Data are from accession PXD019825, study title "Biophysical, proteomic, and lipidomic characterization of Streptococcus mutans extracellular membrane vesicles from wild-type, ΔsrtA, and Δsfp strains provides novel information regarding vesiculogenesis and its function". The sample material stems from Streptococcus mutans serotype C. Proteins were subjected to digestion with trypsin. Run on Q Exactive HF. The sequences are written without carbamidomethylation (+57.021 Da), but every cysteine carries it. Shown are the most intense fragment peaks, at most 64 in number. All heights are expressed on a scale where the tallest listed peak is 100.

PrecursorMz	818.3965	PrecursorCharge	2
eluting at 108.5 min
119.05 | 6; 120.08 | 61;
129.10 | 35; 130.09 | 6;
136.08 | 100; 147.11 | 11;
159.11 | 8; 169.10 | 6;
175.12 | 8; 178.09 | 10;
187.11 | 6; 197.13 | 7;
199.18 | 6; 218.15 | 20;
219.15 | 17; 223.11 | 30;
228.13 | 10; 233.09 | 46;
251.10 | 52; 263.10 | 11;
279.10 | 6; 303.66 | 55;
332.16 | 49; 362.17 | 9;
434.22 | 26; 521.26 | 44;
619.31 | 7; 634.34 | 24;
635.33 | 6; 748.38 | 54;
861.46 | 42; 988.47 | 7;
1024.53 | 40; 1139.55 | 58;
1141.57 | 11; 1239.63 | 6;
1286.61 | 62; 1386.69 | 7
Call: YSVFDYLNLSSEAK
Probability: 0.99
Modifications: none | Elemental formula: C75H110N16O25 | Mass error: -2.7 ppm | Matched intensity: 84% | Bond coverage: 11 of 13 | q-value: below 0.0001 | Protein's organism: Streptococcus mutans | Residues the ladder does not order: Y1-S2, S11-E12
Peaks accounted for:
120.08	F immonium
129.10	y1-18
130.09	y1-17
136.08	Y immonium
147.11	y1
159.11	internal-SV-28
169.10	internal-SV-18
187.11	internal-SV
218.15	y2
223.11	a2
228.13	internal-LN
233.09	b2-18
251.10	b2
263.10	internal-FD
279.10	internal-DY
332.16	b3-18
362.17	internal-VFD
434.22	y4
521.26	y5
634.34	y6
748.38	y7
861.46	y8
1024.53	y9
1139.55	y10
1286.61	y11